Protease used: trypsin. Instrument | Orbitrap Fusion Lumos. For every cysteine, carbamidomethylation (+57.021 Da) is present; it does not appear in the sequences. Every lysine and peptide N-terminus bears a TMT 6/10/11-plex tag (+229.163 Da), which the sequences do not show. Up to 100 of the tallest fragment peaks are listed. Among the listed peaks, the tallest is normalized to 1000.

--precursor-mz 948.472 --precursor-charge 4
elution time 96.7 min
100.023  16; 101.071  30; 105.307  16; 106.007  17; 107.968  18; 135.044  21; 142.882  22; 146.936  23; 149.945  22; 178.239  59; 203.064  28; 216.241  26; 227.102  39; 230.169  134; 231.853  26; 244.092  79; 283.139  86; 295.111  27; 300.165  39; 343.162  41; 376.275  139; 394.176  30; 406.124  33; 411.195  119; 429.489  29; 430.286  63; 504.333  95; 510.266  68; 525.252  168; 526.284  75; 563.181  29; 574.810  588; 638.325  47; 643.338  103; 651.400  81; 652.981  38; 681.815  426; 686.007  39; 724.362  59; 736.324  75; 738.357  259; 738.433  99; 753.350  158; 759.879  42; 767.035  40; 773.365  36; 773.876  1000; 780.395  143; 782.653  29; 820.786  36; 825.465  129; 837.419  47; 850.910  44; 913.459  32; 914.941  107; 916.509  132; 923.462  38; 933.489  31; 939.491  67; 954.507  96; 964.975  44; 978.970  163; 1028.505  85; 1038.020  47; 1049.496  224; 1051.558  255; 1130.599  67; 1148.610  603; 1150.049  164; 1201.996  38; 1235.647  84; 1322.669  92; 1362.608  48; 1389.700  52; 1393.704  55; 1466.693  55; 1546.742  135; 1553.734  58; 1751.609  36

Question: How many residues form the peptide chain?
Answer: The peptide is 31 residues long.

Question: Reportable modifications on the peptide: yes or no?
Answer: No, none to report.

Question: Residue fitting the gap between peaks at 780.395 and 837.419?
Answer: Observed 57.024, residue mass 57.021, matched to glycine (G).

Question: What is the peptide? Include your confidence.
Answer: EFHHGPDPTDIAPGQQVQDVASSPPESSFQK [confident]

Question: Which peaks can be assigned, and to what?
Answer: 773.876 [b12++], 1148.610 [y8], 574.810 [y8++], 681.815 [b10++], 738.357 [b11++], 1051.558 [y7], 1049.496 [b7], 525.252 [b7++], 1150.049 [b19++], 978.970 [b16++], 780.395 [b4], 376.275 [y1], 1546.742 [b12], 230.169 [cleaved tag], 825.465 [y5], 411.195 [PGQQ internal], 914.941 [b15++], 643.338 [b3], 738.433 [y4], 954.507 [y6], 504.333 [y2], 1322.669 [y10], 283.139 [PGQ internal], 1028.505 [b17++], 1235.647 [y9], 651.400 [y3], 244.092 [QD internal], 526.284 [y7++], 510.266 [PGQQV internal], 1130.599 [y8-H2O], 1393.704 [y11], 638.325 [PGQQVQ internal], 837.419 [b5], 850.910 [b14++], 343.162 [VQD internal], 767.035 [b19+++], 227.102 [PE internal], 686.007 [b17+++], 652.981 [b16+++], 101.071 [Q immonium]

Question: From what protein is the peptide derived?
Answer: Endoplasmic reticulum protein 44 (ERP44, A0ABI7X669), residues 438 to 468.